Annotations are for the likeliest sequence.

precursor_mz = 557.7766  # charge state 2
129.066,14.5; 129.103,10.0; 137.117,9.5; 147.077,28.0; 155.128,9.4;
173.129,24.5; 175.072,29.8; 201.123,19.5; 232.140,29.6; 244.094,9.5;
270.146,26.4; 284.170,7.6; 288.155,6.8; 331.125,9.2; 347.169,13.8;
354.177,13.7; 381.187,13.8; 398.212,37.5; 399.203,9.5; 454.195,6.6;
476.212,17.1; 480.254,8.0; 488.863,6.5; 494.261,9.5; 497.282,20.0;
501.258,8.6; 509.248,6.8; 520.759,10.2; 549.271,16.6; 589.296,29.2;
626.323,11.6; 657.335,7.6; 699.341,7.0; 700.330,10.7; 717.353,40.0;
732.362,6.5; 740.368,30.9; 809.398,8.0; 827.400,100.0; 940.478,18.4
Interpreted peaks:
137.12 → y1-H2O
147.08 → a2
155.13 → y1
173.13 → internal-SL-CO
175.07 → b2
201.12 → internal-SL
244.09 → internal-NE
270.15 → b3-H2O
284.17 → y2
288.16 → b3
331.13 → internal-SNE
381.19 → y3-NH3
398.21 → y3
480.25 → y4-NH3
497.28 → y4
549.27 → precursor-NH3++
626.32 → y5
699.34 → b7-H2O
717.35 → b7
740.37 → y6
809.40 → y7-H2O
827.40 → y7
940.48 → y8
Best hit: SSLSNEVNEK(+8.01)
Reliability: firm
Modified residues: a heavy SILAC label on K10
Formula: C38[13C]6H75N11[15N]2O20
Mass error: -0.6 ppm
Cleavages seen: 8 of 9
Observed mass: 1113.539 Da

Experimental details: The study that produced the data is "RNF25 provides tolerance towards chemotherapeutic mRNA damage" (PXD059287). Sampled organism(s): Homo sapiens. Experimental condition: strain: HAP1; material: cells; dose: 5 µM; time: 4 hours; extract: diGly (ubiquitin remnant) peptide enrichment. Digest: trypsin. MS instrument: Q Exactive Plus | fragmentation: HCD.